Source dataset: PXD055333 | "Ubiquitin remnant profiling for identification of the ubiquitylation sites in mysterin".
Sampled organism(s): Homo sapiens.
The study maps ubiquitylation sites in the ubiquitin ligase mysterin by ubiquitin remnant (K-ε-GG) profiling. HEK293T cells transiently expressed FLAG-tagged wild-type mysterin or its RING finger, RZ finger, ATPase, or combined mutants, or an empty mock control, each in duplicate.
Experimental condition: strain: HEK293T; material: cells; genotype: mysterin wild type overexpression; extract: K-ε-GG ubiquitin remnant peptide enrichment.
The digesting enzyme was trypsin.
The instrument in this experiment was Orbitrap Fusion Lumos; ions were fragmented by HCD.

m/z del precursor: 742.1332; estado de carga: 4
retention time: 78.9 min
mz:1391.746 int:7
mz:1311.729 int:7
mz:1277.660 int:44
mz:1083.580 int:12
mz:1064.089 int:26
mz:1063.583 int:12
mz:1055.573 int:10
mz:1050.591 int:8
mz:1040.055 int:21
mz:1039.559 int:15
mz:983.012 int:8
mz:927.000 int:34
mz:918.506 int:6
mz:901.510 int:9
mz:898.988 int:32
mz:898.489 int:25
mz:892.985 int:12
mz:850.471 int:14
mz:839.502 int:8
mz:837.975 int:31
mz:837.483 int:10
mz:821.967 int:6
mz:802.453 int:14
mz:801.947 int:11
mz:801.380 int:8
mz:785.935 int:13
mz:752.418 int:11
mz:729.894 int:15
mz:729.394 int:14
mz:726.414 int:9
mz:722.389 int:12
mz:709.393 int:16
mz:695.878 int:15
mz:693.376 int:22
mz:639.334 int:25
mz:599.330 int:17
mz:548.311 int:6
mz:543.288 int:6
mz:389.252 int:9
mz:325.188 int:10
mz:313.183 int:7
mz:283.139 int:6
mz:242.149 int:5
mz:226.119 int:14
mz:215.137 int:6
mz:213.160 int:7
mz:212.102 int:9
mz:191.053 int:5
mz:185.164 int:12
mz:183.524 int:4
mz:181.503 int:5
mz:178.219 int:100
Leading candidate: VLEEVC(cam)ASPQGPGALFVQSHLEDLKK(gg) (confidence 0.45); else VLEEVC(cam)ASPQGPGALFVQSHLEDLK(gg)K (confidence 0.45)
Protein: RRP12-like protein (RRP12, Q5JTH9)
Species: Homo sapiens
Precursor neutral mass: 2964.504 Da
Peaks accounted for (top candidate):
389.252: y2
1083.580: y8
729.394: y11 2+
785.935: y12 2+
898.489: y15 2+
599.330: y15 3+
927.000: y16 2+
1039.559: y18 2+
693.376: y18 3+
722.389: y19 3+
213.160: b2
801.380: b7
185.164: a2
212.102: GPG internal
226.119: PGA internal
242.149: GAL internal
283.139: PQG internal
729.894: y11 2+ isotope
898.988: y15 2+ isotope
1040.055: y18 2+ isotope